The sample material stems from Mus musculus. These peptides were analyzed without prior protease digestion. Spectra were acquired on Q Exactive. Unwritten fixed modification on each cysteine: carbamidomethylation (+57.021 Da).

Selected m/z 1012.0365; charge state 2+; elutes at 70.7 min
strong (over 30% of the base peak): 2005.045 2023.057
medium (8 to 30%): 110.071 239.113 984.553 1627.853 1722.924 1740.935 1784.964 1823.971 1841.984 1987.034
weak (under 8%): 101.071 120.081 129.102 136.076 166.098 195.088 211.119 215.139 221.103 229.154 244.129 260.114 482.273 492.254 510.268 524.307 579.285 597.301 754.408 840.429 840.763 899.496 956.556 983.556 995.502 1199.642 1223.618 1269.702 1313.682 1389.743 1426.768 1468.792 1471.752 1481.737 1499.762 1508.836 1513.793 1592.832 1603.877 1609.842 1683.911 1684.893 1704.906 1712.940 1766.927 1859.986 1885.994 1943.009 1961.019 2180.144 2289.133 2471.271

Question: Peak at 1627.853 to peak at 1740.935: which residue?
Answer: The two peaks differ by 113.082; this matches leucine or isoleucine (L/I), residue mass 113.084.

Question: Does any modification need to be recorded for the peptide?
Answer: Nope.

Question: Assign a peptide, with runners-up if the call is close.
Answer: HTTGLSLNNERLYKLTY
Confidence: 0.99
Lower-ranked matches: none

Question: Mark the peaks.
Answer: y4 = 524.307, y7 = 956.556, y9 = 1199.642, y10 = 1313.682, y11 = 1426.768, y12 = 1513.793, y14 = 1683.911, y15 = 1784.964, y16 = 1885.994, b2 = 239.113, b5 = 510.268, b6 = 597.301, b11 = 1223.618, b13 = 1499.762, b14 = 1627.853, b15 = 1740.935, b16 = 1841.984, y15-H2O = 1766.927, b2-H2O = 221.103, b5-H2O = 492.254, b6-H2O = 579.285, b13-H2O = 1481.737, b14-H2O = 1609.842, b15-H2O = 1722.924, b16-H2O = 1823.971, a2 = 211.119, a5 = 482.273, a15 = 1712.940, parent = 2023.057, int LT = 215.139, immonium H = 110.071, immonium Y = 136.076

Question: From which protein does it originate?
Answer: Microsomal triglyceride transfer protein large subunit (Mttp, O08601), residues 22 to 38.

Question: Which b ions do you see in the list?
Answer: b2, b5, b6, b11, b13, b14, b15 and b16.